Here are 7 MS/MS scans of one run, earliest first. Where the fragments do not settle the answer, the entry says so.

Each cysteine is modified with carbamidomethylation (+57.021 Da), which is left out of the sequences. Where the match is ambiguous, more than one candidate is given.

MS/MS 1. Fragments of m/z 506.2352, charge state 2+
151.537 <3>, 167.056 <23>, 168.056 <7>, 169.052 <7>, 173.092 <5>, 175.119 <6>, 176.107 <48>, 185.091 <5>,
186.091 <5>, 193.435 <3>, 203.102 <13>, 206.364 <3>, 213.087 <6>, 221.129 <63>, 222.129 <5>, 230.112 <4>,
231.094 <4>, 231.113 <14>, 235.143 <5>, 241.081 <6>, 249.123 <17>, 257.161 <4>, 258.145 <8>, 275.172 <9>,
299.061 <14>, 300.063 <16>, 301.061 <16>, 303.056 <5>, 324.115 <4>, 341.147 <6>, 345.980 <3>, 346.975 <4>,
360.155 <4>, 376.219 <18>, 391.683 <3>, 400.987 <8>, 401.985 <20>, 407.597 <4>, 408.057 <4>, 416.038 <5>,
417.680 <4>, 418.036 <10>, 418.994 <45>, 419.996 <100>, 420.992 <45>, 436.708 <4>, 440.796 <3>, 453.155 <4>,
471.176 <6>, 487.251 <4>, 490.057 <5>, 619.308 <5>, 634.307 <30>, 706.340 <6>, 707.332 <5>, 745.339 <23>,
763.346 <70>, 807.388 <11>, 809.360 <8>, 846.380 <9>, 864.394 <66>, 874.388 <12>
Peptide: FTEEETQK
ID confidence: 99%
Other possibilities: n/a
Modified residues: none | Backbone bonds with an ion: 5 of 7 | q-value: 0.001 | From protein: Aspartate--tRNA(Asp/Asn) ligase (aspS, O67589) | Termini: one end was not made by the enzyme | Order not fixed by the main ion series: Q7-K8
Annotated peaks:
y(2) 275.172
y(3) 376.219
y(5) 634.307
y(6) 763.346
y(7) 864.394
b(2) 249.123
y(2)-H2O 257.161
y(2)-NH3 258.145
y(4)-H2O 487.251
y(6)-H2O 745.339
y(7)-H2O 846.380
b(2)-H2O 231.113
b(3)-H2O 360.155
a(2) 221.129

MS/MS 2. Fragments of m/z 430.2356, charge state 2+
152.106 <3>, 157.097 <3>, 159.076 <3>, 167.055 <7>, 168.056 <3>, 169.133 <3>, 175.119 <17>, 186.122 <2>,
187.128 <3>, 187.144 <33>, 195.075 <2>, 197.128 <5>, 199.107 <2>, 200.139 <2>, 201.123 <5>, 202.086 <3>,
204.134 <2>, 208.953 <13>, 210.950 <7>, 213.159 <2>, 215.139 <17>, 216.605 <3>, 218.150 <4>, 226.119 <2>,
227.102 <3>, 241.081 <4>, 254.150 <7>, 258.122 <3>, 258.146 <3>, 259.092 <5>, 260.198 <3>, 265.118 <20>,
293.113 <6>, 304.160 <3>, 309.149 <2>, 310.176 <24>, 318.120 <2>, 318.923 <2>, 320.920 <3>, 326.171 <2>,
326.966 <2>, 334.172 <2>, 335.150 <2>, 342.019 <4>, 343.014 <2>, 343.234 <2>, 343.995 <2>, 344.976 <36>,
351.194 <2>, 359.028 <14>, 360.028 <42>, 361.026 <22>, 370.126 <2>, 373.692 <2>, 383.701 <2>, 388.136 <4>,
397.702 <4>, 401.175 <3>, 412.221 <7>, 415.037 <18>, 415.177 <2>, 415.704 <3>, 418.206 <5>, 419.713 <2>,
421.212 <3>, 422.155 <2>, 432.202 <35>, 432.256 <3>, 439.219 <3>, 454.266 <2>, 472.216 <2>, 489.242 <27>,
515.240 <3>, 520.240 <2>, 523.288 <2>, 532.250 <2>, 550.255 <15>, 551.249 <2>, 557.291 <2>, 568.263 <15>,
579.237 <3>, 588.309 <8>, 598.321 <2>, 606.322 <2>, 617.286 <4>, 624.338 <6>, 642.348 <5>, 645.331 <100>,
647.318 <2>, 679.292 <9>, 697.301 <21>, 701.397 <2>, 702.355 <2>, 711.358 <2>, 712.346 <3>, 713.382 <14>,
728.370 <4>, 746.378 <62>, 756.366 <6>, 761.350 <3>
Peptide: ITGVANER
ID confidence: 99%
Other possibilities: n/a
Modified residues: none | Backbone bonds with an ion: 7 of 7 | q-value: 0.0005 | From protein: Enoyl-[acyl-carrier-protein] reductase [NADH] FabI (fabI, O67505) | Termini: one end was not made by the enzyme | Order not fixed by the main ion series: none
Annotated peaks:
y(1) 175.119
y(2) 304.160
y(3) 418.206
y(4) 489.242
y(5) 588.309
y(6) 645.331
y(7) 746.378
y(7) 2+ 373.692
b(2) 215.139
y(3)-NH3 401.175
y(4)-NH3 472.216
y(7)-H2O 728.370
b(2)-H2O 197.128
b(3)-H2O 254.150
a(2) 187.144
internal-TGV 258.146

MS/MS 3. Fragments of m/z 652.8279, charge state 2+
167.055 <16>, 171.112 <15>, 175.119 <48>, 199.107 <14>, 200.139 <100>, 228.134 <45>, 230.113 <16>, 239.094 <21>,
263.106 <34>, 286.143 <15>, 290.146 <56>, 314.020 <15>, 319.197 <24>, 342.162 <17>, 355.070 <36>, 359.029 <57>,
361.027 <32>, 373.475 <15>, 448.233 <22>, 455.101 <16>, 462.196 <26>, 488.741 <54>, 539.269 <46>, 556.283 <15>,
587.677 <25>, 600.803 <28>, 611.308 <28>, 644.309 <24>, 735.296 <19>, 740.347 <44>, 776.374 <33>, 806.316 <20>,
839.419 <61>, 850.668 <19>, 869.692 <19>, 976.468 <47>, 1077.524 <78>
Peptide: NITHVEYETAK
ID confidence: 99%
Other possibilities: n/a
Modified residues: none | Backbone bonds with an ion: 7 of 10 | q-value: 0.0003 | From protein: Elongation factor Tu (tufA, O66429) | Termini: one end was not made by the enzyme | Order not fixed by the main ion series: N1-I2, T9-K11
Annotated peaks:
y(3) 319.197
y(4) 448.233
y(5) 611.308
y(6) 740.347
y(7) 839.419
y(8) 976.468
y(8) 2+ 488.741
y(9) 1077.524
y(9) 2+ 539.269
b(2) 228.134
a(2) 200.139
prec-NH3 2+ 644.309

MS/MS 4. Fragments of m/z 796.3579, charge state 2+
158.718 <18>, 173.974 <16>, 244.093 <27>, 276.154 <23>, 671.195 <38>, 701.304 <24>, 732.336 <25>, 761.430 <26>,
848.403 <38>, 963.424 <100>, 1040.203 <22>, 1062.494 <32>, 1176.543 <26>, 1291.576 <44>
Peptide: ATQDNVDSDLQEEK
ID confidence: 90%
Other possibilities: n/a
Modified residues: none | Backbone bonds with an ion: 6 of 13 | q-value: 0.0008 | From protein: Outer membrane protein c (oprC, O66812) | Termini: one end was not made by the enzyme | Order not fixed by the main ion series: A1-Q3, S8-E12, E13-K14
Annotated peaks:
y(2) 276.154
y(7) 848.403
y(8) 963.424
y(9) 1062.494
y(10) 1176.543
y(11) 1291.576
y(12)-H2O 2+ 701.304
internal-QD 244.093

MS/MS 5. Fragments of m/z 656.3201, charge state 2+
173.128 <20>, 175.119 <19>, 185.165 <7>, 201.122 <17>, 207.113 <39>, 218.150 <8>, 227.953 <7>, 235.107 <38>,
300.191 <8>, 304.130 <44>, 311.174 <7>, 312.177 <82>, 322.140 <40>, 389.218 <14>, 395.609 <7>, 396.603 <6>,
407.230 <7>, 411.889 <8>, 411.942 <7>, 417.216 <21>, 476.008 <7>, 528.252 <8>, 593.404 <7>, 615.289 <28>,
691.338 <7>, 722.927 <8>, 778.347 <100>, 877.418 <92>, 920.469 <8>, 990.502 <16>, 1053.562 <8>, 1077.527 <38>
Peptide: YASIVYSTDHR
ID confidence: 99%
Other possibilities: n/a
Modified residues: none | Backbone bonds with an ion: 8 of 10 | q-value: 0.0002 | From protein: Succinyl-CoA ligase beta subunit (sucC1, O67330) | Termini: one end was not made by the enzyme | Order not fixed by the main ion series: Y1-A2, T8-D9
Annotated peaks:
y(1) 175.119
y(2) 312.177
y(4) 528.252
y(5) 615.289
y(6) 778.347
y(7) 877.418
y(8) 990.502
y(9) 1077.527
b(2) 235.107
b(3) 322.140
b(3)-H2O 304.130
b(4)-H2O 417.216
a(2) 207.113
internal-SI-CO 173.128
internal-SI 201.122
internal-SIV 300.191

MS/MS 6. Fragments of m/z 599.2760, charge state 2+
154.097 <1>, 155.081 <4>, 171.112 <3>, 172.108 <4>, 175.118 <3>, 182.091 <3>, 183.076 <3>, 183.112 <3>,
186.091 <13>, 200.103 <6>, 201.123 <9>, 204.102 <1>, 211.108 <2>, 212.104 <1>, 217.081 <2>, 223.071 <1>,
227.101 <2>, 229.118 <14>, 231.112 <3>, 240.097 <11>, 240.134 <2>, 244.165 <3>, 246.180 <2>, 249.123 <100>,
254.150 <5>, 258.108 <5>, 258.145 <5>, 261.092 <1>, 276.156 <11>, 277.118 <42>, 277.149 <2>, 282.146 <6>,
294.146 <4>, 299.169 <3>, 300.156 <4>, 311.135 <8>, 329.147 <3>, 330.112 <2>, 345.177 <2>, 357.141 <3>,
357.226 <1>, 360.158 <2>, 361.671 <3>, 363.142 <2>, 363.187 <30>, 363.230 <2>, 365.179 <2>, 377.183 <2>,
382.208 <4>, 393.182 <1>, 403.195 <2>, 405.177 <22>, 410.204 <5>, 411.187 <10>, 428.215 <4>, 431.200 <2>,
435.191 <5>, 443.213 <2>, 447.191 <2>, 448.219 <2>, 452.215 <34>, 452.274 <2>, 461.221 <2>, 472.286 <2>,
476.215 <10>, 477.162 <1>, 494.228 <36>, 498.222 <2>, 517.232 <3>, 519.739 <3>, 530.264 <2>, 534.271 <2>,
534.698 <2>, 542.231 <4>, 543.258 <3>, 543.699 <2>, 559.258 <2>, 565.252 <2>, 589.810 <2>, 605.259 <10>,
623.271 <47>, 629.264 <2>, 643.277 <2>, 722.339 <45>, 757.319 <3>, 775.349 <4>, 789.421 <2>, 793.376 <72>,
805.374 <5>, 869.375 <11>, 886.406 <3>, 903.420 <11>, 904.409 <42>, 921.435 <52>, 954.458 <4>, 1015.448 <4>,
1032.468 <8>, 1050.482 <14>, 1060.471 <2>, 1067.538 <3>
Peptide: FEQAVEMSEK
ID confidence: 99%
Other possibilities: n/a
Modified residues: none | Backbone bonds with an ion: 8 of 9 | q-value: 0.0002 | From protein: Small ribosomal subunit protein uS2 (rpsB, O67809) | Termini: one end was not made by the enzyme | Order not fixed by the main ion series: E9-K10
Annotated peaks:
y(2) 276.156
y(3) 363.187
y(4) 494.228
y(5) 623.271
y(6) 722.339
y(6) 2+ 361.671
y(7) 793.376
y(8) 921.435
y(8) 2+ 461.221
y(9) 1050.482
b(2) 277.118
b(3) 405.177
b(4) 476.215
y(2)-H2O 258.145
y(3)-H2O 345.177
y(5)-H2O 605.259
y(8)-H2O 903.420
y(8)-NH3 904.409
y(8)-H2O 2+ 452.215
y(9)-H2O 1032.468
y(9)-NH3 2+ 517.232
a(2) 249.123
a(3) 377.183
a(4) 448.219
internal-AV 171.112
internal-QA-CO 172.108
internal-QA 200.103
internal-VE-CO 201.123
internal-VE-H2O 211.108
internal-SE 217.081
internal-VE 229.118
internal-EQ-H2O 240.097
internal-EQ 258.108
internal-EM 261.092
internal-AVE-H2O 282.146
internal-QAV 299.169
internal-AVE 300.156
internal-EQA-H2O 311.135
internal-EQA 329.147
internal-VEM 360.158
internal-EQAV 428.215
internal-VEMS 447.191
internal-EMSE 477.162

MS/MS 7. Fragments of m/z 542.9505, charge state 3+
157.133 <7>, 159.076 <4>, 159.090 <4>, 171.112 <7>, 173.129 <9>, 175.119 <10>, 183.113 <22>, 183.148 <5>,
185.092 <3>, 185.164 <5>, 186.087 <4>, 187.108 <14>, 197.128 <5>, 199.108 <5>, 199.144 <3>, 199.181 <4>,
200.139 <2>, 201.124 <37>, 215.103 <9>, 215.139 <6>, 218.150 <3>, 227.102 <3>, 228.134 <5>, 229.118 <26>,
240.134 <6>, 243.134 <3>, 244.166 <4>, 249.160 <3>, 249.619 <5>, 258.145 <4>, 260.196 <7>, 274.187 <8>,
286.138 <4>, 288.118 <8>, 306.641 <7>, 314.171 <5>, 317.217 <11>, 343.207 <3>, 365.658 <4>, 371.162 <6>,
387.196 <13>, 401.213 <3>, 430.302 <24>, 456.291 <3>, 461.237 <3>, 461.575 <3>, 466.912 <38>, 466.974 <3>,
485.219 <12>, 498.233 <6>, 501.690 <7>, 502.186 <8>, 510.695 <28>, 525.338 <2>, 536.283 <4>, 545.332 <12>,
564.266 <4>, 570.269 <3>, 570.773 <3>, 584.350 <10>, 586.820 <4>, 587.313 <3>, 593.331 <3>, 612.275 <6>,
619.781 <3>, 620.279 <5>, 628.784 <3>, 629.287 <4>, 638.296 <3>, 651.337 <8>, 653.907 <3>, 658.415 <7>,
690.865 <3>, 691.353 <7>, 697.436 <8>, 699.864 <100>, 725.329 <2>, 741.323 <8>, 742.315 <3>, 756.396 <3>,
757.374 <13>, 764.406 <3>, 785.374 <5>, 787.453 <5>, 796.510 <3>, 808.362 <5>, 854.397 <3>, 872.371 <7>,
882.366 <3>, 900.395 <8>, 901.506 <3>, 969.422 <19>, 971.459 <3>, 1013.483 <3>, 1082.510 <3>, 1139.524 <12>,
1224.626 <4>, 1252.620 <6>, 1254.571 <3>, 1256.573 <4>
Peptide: LDPERN(deam)NELDLGIK
ID confidence: 70%
Other possibilities: LDPERNN(deam)ELDLGIK, probability 30%
From protein: Outer membrane protein c (oprC, O66812)
Annotated peaks, taking the likeliest candidate:
y(2) 260.196
y(3) 317.217
y(4) 430.302
y(5) 545.332
y(6) 658.415
y(7) 787.453
y(8) 901.506
y(10) 2+ 586.820
y(11) 2+ 651.337
y(12) 2+ 699.864
y(12) 3+ 466.912
y(13) 2+ 757.374
b(2) 229.118
b(8) 969.422
b(8) 2+ 485.219
b(9) 1082.510
y(12)-H2O 2+ 690.865
y(12)-NH3 2+ 691.353
a(2) 201.124
internal-DLG 286.138
internal-DPER 498.233
internal-PERN(deam)N 612.275

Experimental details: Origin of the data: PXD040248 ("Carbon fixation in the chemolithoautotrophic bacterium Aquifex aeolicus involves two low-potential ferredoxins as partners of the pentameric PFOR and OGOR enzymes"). Organism of origin: Aquifex aeolicus. Sample conditions: strain: VF5; material: cells; medium: SME mineral medium with thiosulfate under H2/CO2; time: late exponential phase; extract: total protein extract (5% SDS), S-Trap digestion. Digestion of the proteins employed trypsin. Instrument = Q Exactive; fragmentation = HCD.